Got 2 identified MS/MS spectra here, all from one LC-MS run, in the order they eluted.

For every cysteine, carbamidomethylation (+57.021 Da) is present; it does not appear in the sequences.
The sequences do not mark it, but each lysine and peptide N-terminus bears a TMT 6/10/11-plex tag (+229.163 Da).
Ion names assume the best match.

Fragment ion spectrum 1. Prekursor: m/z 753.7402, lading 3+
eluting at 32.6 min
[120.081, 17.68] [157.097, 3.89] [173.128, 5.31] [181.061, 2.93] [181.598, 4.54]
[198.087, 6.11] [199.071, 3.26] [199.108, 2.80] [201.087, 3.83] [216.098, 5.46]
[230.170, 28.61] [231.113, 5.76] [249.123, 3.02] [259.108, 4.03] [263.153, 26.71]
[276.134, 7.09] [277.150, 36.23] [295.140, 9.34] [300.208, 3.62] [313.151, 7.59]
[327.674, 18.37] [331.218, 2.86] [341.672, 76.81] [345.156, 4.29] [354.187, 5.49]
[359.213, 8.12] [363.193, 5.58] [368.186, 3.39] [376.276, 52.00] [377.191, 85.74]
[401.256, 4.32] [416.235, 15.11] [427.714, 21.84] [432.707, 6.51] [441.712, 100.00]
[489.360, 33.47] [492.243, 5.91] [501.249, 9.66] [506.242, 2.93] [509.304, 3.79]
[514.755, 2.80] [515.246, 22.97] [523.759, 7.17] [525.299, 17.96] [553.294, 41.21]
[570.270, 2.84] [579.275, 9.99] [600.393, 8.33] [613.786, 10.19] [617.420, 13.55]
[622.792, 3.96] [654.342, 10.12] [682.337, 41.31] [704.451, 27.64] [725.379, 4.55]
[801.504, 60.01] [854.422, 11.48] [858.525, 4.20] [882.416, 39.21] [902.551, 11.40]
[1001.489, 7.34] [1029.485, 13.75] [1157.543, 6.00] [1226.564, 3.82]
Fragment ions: y_1 376.28; y_2 489.36; y_3 617.42; y_4 704.45; y_5 801.50; y_5^2 401.26; y_6 902.55; b_1 359.21; b_2 416.24; b_3 553.29; b_3^2 277.15; b_4 682.34; b_4^2 341.67; b_5^2 377.19; b_6 882.42; b_6^2 441.71; b_7 1029.49; b_7^2 515.25; b_8 1157.54; b_8^2 579.28; b_9^2 622.79; y_3-17 600.39; b_5-18^2 368.19; b_6-18^2 432.71; b_7-18^2 506.24; b_8-18^2 570.27; b_9-18 1226.56; b_9-18^2 613.79; a_1 331.22; a_3 525.30; a_4 654.34; a_6 854.42; a_7 1001.49; internal QS-18 198.09; internal TP 199.11; internal EA 201.09; internal QS 216.10; internal FQ 276.13; internal PSQ-18 295.14; internal PSQ 313.15; imm(F) 120.08; whole tag 230.17
Candidate sequences:
  EGHEAEFQSLTPSQIK (prob. 0.99)
Modified residues: only the fixed ones; Species: Rattus norvegicus

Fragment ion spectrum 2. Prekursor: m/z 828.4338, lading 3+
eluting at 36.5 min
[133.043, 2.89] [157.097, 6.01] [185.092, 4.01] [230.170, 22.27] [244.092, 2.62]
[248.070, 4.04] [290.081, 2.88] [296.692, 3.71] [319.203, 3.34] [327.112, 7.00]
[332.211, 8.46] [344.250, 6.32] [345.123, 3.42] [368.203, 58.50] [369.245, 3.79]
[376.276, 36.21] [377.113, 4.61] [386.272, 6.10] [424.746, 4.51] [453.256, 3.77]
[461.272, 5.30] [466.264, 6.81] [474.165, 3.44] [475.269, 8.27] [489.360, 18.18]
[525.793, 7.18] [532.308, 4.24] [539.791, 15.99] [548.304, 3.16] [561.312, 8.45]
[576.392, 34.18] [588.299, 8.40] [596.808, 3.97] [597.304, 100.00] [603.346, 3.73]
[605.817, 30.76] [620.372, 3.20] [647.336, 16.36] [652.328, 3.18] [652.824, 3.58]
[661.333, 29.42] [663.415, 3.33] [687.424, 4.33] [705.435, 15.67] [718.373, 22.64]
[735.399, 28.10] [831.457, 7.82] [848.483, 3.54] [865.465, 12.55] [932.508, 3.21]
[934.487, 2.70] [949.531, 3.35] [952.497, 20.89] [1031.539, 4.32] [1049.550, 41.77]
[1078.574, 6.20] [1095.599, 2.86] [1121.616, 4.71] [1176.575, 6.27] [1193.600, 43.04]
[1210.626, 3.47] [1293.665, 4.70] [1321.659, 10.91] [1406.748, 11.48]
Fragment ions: y_1 376.28; y_2 489.36; y_3 576.39; y_4 705.44; y_5 865.47; y_6 952.50; y_7 1049.55; b_1 386.27; b_3 620.37; b_4 735.40; b_4^2 368.20; b_5 848.48; b_5^2 424.75; b_6 949.53; b_6^2 475.27; b_7 1078.57; b_7^2 539.79; b_8 1193.60; b_8^2 597.30; b_9 1321.66; b_9^2 661.33; y_4-18 687.42; y_6-18 934.49; y_7-18 1031.54; b_2-17 532.31; b_3-17 603.35; b_4-17 718.37; b_5-17 831.46; b_6-17 932.51; b_6-18^2 466.26; b_8-17 1176.58; b_8-18^2 588.30; b_9-18^2 652.33; b_9-17^2 652.82; a_9 1293.67; internal PS-28 157.10; internal PS 185.09; internal DQ 244.09; internal SC 248.07; internal CE 290.08; internal PSC-18 327.11; internal PSC 345.12; internal SCE 377.11; internal PSCE 474.17; imm(C(cam)) 133.04; whole tag 230.17
Candidate sequences:
  RYADLTEDQLPSCESLK (prob. 0.99)
Modified residues: only the fixed ones; Species: Rattus norvegicus

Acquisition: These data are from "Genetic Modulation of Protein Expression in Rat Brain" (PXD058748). Sample from Rattus norvegicus. Sample details: material: whole brain. The digestion used trypsin. Instrument: Orbitrap Fusion, HCD.